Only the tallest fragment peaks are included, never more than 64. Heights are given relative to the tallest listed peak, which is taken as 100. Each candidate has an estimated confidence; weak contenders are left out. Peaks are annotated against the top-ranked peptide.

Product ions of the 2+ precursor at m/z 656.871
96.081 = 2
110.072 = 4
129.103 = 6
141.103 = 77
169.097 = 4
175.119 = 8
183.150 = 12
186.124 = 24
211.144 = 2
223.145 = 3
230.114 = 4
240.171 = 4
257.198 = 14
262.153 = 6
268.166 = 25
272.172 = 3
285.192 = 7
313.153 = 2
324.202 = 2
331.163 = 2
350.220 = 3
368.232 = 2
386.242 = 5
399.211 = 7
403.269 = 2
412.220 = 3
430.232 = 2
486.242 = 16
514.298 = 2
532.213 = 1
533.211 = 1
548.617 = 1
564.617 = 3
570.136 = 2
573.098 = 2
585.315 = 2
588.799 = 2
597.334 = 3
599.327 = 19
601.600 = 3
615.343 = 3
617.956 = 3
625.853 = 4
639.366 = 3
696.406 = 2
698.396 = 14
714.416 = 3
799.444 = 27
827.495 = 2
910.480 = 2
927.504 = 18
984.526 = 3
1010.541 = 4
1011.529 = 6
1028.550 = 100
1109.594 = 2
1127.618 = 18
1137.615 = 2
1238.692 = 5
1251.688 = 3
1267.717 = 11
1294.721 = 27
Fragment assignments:
mz,ion
110.072,immonium H
175.119,y1
186.124,b1
230.114,internal-TQ
257.198,a2
262.153,y2
268.166,b2-NH3
285.192,b2
313.153,internal-TQT-H2O
331.163,internal-TQT
368.232,b3-H2O
386.242,b3
399.211,y3
430.232,internal-VTQT
486.242,y4
514.298,b4
597.334,b5-H2O
599.327,y5
615.343,b5
696.406,b6-H2O
698.396,y6
714.416,b6
799.444,y7
827.495,b7
910.480,y8-NH3
927.504,y8
1010.541,y9-H2O
1011.529,y9-NH3
1028.550,y9
1127.618,y10
Peptide: [Carbamidomethyl]-KVTQTVLSHSR (confidence 0.60); K[Carbamidomethyl]VTQTVLSHSR (confidence 0.25)
Same sequence; the site is what is uncertain.
From protein: Biotin carboxylase (SMACR_09567, A0A8S8ZG96)
Residues: 958-968

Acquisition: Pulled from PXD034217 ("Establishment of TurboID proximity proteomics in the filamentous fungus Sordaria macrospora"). The sample under study is from Sordaria macrospora. Sample conditions: material: mycelium; medium: Sordaria Westergaard's medium with 50 nM biotin and 40 mg/L arginine; time: 4 days growth; treatment: biotin boost 10 µM, 30 min; extract: biotin affinity purification (Strep-Tactin). The digest was prepared with trypsin. Instrument | Q Exactive HF. Fragment m/z values are singly charged equivalents where a charge could be assigned, and as recorded otherwise.